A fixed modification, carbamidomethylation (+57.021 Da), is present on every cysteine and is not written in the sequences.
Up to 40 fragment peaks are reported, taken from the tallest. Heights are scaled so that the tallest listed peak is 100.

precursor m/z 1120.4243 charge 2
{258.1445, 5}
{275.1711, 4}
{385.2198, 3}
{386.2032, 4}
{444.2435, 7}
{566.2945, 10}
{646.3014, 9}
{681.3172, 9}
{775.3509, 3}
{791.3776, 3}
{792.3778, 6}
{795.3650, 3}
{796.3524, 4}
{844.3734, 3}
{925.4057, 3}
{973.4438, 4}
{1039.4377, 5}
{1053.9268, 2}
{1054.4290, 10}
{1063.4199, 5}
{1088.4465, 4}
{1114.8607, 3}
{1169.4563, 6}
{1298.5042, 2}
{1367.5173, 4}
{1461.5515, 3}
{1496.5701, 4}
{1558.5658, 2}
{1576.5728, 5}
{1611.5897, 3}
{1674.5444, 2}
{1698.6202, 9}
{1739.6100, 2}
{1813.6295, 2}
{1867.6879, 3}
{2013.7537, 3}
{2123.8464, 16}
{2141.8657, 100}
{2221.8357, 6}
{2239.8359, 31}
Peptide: KSLDSDES(ph)EDEEDDYQQK [99%]
Backbone bonds with an ion: 11 of 17
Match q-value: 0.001
Source protein: 28 kDa heat- and acid-stable phosphoprotein (PDAP1, Q13442)
Fragment ions: 258.14 y2-NH3; 275.17 y2; 385.22 y3-H2O; 386.20 y3-NH3; 444.24 b4; 566.29 y4; 646.30 b6; 681.32 y5; 775.35 b7; 796.35 y6; 844.37 b8-H3PO4; 925.41 y7; 1054.43 y8; 1088.45 b10-H3PO4; 1169.46 y9; 1298.50 y10; 1367.52 y11-H3PO4; 1461.55 b13-H3PO4; 1496.57 y12-H3PO4; 1576.57 b14-H3PO4; 1611.59 y13-H3PO4; 1674.54 b14; 1698.62 y14-H3PO4; 1739.61 b15-H3PO4; 1813.63 y15-H3PO4; 1867.69 b16-H3PO4; 2013.75 y17-H3PO4; 2239.84 parent

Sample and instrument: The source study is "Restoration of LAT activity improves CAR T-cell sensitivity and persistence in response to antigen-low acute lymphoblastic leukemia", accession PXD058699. Taxon: Homo sapiens. The sample was digested using trypsin. Instrument for these spectra: Q Exactive HF-X. Peaks come from MaxQuant's processed lists, in which most multiply charged fragments are given as 1+.